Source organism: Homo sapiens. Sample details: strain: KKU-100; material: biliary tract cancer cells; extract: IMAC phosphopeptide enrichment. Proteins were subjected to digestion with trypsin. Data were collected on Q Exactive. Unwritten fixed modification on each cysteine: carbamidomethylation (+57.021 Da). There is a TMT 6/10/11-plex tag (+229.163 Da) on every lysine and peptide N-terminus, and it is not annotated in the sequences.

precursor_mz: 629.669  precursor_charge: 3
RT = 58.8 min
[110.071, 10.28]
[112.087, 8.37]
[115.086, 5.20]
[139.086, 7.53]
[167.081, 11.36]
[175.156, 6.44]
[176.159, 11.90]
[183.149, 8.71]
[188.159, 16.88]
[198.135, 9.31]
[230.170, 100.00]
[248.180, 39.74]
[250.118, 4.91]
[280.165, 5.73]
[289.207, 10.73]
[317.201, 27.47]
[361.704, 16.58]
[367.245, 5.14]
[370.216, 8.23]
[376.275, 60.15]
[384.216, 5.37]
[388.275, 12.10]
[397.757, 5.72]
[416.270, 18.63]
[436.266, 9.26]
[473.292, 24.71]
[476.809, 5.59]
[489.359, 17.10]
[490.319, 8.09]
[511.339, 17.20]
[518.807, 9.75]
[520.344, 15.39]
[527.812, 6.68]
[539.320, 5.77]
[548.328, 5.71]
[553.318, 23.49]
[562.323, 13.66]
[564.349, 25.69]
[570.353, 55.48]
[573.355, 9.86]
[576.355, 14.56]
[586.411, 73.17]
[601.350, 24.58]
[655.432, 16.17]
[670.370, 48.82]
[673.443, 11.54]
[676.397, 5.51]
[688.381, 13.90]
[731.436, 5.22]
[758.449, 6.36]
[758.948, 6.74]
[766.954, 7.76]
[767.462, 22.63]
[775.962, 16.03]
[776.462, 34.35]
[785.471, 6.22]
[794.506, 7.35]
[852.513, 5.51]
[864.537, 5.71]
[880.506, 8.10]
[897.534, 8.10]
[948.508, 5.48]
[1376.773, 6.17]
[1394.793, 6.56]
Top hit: SVGQS(ph)PLRS(ph)PLK [almost certain]
Modifications: phosphorylation on S5 and phosphorylation on S9
Formula: C71[13C]8H139N19[15N]2O27P2
Calculated mass: 1885.9834 Da
Backbone bonds with an ion: 7 of 11
From protein: Bridge-like lipid transfer protein family member 1 (BLTP1, Q2LD37)
Position in protein: 1297-1308
Species: Homo sapiens
Observed mass: 1885.985 Da
Residues the ladder does not order: S5-S9
Fragment assignments: {"376.275": "y1+", "489.359": "y2+", "586.411": "y3+", "317.201": "b1+", "416.270": "b2+", "473.292": "b3+", "601.350": "b4+", "655.432": "y4-H3PO4+", "511.339": "y7-H3PO4++", "670.370": "b5-H3PO4+", "880.506": "b7-H3PO4+", "518.807": "b8-H3PO4++", "289.207": "a1+", "388.275": "a2+", "573.355": "a4+", "367.245": "internal PLR", "112.087": "imm R-NH3", "230.170": "tag ion"}